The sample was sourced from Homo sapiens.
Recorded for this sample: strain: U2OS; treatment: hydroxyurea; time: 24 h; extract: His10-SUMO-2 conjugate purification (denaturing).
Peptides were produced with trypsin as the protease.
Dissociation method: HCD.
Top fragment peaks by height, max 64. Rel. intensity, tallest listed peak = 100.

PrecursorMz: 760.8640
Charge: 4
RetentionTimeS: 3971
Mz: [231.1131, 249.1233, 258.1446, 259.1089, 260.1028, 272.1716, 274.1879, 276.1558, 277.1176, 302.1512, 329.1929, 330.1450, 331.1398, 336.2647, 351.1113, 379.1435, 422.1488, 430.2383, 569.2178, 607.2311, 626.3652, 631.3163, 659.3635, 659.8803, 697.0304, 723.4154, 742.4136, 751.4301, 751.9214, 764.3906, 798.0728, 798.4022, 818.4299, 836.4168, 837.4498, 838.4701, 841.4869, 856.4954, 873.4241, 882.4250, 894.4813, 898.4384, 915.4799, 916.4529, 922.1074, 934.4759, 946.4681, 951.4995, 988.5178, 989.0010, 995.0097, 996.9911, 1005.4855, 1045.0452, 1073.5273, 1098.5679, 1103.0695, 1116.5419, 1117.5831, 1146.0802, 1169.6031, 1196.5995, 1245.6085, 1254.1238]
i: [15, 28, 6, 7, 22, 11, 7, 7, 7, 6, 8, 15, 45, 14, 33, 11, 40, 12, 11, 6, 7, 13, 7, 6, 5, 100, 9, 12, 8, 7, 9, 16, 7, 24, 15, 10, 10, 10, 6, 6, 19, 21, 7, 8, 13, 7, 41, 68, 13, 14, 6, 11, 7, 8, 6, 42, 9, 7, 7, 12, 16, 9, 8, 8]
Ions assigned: y2 +EK = 276.1558 | y8 = 988.5178 | y17^2+ = 1045.0452 | y17^3+ = 697.0304 | y19^2+ +SD = 1146.0802 | y19^3+ = 764.3906 | y20^2+ +T = 1196.5995 | y20^3+ = 798.0728 | y21^2+ +D = 1254.1238 | y21^3+ = 836.4168 | y23^3+ +GE = 898.4384 | y24^3+ +A = 922.1074 | b2 +EF = 277.1176 | y2-18 = 258.1446 | y21-17^2+ = 1245.6085 | b2-18 = 259.1089 | b3-18 = 330.1450 | a2 = 249.1233 | y20^3+ isotope = 798.4022
Peptide call: EFAGEDTSDLFLEEREIALRQADEEK
Estimated probability: 0.90
Modified residues: none
Molecular formula: C130H202N34O50
Calculated mass: 3039.4309 Da
Mass error: -1.3 ppm
Intensity explained: 23%
Cleavages seen: 8 of 25
Protein: Exportin-1 (XPO1, O14980)
Residues: 1024-1049
Organism: Homo sapiens
Measured neutral mass: 3039.427 Da
Residues the ladder does not order: E1-F2, G4-E5, S8-D9, L10-A18, L19-E24, E25-K26